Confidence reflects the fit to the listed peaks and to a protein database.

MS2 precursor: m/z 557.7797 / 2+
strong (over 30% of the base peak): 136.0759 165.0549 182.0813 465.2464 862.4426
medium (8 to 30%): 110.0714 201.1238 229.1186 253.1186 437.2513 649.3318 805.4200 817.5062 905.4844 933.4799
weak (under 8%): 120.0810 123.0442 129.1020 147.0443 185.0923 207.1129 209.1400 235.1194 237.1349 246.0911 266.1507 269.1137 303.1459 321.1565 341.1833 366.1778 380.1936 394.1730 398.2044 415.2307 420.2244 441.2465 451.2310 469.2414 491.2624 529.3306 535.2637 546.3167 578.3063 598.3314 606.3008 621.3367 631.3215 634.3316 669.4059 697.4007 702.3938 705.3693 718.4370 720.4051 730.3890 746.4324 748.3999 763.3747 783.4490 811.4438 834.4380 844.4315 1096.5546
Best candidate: VEVHPSVGGAY
Probability correct: 98%
Next best: nothing close
Modifications: none
Elemental formula: C50H75N13O16
Theoretical neutral mass: 1113.5455 Da
Share of listed intensity explained: 70%
Backbone bonds with an ion: 7 of 10
Taxon: Caenorhabditis elegans
Observed mass: 1113.545 Da
Fragment assignments: y1 at 182.08 | y2 at 253.12 | b2 at 229.12 | b4 at 465.25 | b6 at 649.33 | b7 at 748.40 | b8 at 805.42 | b9 at 862.44 | b10 at 933.48 | b6-H2O at 631.32 | b7-H2O at 730.39 | b9-H2O at 844.43 | a2 at 201.12 | a4 at 437.25 | a6 at 621.34 | a7 at 720.41 | a10 at 905.48 | int(PS) at 185.09 | int(VH-CO) at 209.14 | int(HP) at 235.12 | int(VH) at 237.13 | int(PSVG) at 341.18 | int(EVH) at 366.18 | int(PSVGG) at 398.20 | int(PSVGGA) at 469.24 | imm(H) at 110.07 | imm(Y) at 136.08

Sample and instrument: The sample derives from Caenorhabditis elegans. Sample details: strain: syp-4::ha(ie29); gfp::cosa-1(meIs8); genotype: HA-tagged SYP-4, GFP-tagged COSA-1; material: meiotic nuclei from germline; time: young adult (48 hours after L1); medium: peptone-enriched nematode growth medium with E. coli OP50; treatment: bait: anti-HA antibody (SYP-4::HA); extract: anti-HA immunoprecipitation, in-gel digestion. The proteins were cleaved with chymotrypsin.